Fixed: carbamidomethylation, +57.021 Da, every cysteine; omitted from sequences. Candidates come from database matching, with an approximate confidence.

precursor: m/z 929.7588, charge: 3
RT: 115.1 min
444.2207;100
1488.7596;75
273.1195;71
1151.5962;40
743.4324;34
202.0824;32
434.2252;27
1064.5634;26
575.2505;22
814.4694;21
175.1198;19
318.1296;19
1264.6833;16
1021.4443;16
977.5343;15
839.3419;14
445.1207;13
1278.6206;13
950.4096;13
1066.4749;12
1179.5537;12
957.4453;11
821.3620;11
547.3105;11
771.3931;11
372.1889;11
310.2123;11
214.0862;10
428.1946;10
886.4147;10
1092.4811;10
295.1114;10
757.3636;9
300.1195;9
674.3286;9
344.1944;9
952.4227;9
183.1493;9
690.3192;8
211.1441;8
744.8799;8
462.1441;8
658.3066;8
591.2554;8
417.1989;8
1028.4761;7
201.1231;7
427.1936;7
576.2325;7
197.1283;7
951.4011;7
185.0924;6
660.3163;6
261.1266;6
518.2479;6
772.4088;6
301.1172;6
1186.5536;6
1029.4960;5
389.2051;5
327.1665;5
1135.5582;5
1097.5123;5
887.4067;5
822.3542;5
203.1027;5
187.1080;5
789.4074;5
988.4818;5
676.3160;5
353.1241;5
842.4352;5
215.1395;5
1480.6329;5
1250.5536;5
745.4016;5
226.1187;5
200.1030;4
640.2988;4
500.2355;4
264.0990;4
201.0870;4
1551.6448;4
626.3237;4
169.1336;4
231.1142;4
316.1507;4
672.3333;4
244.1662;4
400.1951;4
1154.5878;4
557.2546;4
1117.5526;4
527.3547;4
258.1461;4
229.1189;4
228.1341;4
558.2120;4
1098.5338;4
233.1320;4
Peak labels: no ion series assigned
Sequence: no peptide assigned
Observed mass: 2786.255 Da

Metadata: Peptides were produced with trypsin as the protease. The peptides were measured on Q Exactive.